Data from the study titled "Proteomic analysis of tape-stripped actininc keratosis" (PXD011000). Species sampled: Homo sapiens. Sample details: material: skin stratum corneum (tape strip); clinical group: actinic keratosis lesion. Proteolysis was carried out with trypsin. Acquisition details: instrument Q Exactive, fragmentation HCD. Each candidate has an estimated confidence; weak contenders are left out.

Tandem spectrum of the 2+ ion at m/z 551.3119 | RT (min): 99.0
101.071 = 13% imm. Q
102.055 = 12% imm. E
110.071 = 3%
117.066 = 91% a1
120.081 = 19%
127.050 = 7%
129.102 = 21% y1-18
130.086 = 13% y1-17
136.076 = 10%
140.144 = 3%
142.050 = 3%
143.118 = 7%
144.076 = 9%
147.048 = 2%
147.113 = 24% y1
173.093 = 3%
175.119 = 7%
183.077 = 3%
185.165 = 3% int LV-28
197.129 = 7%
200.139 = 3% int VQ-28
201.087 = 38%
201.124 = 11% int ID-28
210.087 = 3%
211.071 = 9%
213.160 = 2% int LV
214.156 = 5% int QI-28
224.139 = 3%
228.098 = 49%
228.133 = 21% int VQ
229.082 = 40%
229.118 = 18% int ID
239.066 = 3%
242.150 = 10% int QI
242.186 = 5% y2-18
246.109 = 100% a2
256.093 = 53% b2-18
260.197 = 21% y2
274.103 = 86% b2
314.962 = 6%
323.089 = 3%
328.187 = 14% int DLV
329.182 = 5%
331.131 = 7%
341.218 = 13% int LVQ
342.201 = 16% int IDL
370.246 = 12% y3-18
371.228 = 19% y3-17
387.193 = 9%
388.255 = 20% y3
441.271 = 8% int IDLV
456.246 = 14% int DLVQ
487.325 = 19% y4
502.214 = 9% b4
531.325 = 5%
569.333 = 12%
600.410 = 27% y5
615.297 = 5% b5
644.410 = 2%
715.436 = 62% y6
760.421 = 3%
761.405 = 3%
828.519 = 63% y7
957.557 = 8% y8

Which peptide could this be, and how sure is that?
[Carbamidomethyl]-SEIDLVQIK (0.90)

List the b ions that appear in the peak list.
b2, b4 and b5.

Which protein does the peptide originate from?
Annexin A7 (ANXA7, P20073), residues 447 to 455.